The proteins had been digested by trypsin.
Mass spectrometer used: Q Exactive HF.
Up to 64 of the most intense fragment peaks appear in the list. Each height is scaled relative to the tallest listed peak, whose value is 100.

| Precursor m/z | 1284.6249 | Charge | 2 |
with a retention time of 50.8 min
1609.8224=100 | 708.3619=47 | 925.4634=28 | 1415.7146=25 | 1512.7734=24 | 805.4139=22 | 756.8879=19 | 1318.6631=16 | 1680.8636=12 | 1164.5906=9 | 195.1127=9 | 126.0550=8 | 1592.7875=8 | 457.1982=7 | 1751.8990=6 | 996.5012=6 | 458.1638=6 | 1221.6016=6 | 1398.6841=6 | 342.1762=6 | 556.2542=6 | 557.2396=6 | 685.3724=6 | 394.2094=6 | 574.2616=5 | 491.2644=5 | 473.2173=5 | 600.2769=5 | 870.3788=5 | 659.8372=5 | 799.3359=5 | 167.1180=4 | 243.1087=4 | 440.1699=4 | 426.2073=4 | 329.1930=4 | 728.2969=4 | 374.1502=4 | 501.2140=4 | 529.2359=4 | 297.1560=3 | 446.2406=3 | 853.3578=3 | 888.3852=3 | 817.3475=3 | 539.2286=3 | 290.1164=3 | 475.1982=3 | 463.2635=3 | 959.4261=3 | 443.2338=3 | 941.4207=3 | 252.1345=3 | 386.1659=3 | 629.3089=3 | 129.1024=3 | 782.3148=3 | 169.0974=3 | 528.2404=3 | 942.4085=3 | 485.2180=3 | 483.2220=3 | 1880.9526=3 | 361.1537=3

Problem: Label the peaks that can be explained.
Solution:
329.1930 y3 +GPR
443.2338 y4 +N
629.3089 y5 +W
925.4634 y9
996.5012 y10 +A
1164.5906 y12 +PA
1221.6016 y13 +G
1318.6631 y14 +P
659.8372 y14++
1415.7146 y15 +P
708.3619 y15++
1512.7734 y16 +P
756.8879 y16++
1609.8224 y17 +P
805.4139 y17++
1680.8636 y18 +A
1751.8990 y19 +A
290.1164 b3 +TMG
361.1537 b4 +A
475.1982 b5 +N
574.2616 b6 +V
817.3475 b9 +DGA
888.3852 b10 +A
959.4261 b11 +A
426.2073 y4-NH3
1398.6841 y15-NH3
1592.7875 y17-NH3
556.2542 b6-H2O
557.2396 b6-NH3
728.2969 b8-H2O
799.3359 b9-H2O
870.3788 b10-H2O
941.4207 b11-H2O
167.1180 int(PP-CO)
169.0974 int(AP)
195.1127 int(PP)
243.1087 int(GAN)
252.1345 int(PPG)
297.1560 int(GPAA)
342.1762 int(GANV)
374.1502 int(MGAN)
386.1659 int(NVDG)
394.2094 int(PGPAA)
446.2406 int(PPPPG)
491.2644 int(PPGPAA)

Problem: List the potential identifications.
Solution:
* TMGANVDGAAAPPPPGPAAPAGAWNGPR, high